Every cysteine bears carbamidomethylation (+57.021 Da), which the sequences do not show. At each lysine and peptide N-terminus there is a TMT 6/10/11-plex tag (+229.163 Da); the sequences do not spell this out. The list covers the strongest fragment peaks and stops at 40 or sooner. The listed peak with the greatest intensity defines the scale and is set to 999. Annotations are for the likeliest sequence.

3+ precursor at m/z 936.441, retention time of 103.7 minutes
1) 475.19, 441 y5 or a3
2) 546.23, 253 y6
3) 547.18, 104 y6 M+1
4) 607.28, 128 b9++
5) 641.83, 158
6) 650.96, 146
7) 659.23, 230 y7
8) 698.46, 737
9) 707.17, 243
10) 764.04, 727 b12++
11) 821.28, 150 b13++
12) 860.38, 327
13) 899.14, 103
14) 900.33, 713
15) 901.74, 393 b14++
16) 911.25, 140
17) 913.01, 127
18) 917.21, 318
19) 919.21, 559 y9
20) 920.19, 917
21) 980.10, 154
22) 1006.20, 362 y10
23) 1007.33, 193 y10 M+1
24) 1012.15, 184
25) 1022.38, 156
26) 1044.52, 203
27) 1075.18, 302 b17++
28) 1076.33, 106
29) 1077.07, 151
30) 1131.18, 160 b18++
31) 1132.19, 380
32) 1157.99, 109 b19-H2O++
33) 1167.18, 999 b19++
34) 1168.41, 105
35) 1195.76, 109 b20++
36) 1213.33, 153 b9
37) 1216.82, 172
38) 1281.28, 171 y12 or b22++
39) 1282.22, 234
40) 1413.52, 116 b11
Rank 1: SVSSMSEFESLLDCSPYLAGGDAR
Match confidence: highly likely
Modified residues: only the fixed ones; Bond coverage: 10 of 23; Source protein: Microtubule cross-linking factor 2 (Mtcl2, E1U8D0); Taxon: Mus musculus; Precursor neutral mass: 2806.301 Da; Residues the ladder does not order: S1-E9, S10-L11, P16-Y17, G21-R24

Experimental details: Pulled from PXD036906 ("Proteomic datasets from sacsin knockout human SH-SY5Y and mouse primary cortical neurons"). In terms of species, the sample is from Mus musculus. The digesting enzyme was trypsin. These are CID spectra. MS2 resolution: low (0.5 m/z tolerance).